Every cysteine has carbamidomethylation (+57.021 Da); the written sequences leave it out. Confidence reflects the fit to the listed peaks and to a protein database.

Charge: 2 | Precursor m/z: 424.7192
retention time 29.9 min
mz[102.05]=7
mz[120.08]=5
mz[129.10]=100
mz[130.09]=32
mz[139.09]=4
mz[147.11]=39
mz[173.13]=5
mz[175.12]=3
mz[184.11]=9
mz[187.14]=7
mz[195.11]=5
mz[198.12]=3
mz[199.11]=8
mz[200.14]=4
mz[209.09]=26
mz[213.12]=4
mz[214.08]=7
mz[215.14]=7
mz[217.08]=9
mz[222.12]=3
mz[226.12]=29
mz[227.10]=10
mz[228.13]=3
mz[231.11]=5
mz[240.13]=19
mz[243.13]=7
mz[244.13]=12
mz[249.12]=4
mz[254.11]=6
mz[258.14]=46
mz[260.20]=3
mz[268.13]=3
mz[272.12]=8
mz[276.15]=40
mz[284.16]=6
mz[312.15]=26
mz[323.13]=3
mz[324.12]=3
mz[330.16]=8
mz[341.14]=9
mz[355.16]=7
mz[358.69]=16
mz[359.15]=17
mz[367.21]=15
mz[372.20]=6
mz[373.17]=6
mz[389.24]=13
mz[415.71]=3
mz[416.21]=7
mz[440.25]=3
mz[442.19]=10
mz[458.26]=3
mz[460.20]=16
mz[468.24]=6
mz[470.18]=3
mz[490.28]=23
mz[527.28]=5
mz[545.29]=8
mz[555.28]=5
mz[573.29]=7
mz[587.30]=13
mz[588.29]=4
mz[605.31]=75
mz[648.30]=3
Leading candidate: DKDTELK - weak; or KDDTELK - very weak
Precursor neutral mass: 847.424 Da
Peak identities, assuming the first: 129.10 [y1-H2O+], 605.31 [y5+], 147.11 [y1+], 130.09 [y1-NH3+], 226.12 [b2-H2O+], 490.28 [y4+], 359.15 [b3+], 358.69 [y6-NH3++], 460.20 [b4+], 367.21 [y6++], 389.24 [y3+], 587.30 [y5-H2O+], 244.13 [b2+], 227.10 [b2-NH3+], 442.19 [b4-H2O+], 341.14 [b3-H2O+], 217.08 [int(DT)], 102.05 [immonium E], 243.13 [int(EL)], 416.21 [precursor-NH3++], 215.14 [int(EL-CO)], 260.20 [y2+], 415.71 [precursor-H2O++]

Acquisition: Digestion protease: trypsin. Instrument and fragmentation method: Orbitrap Fusion Lumos, HCD.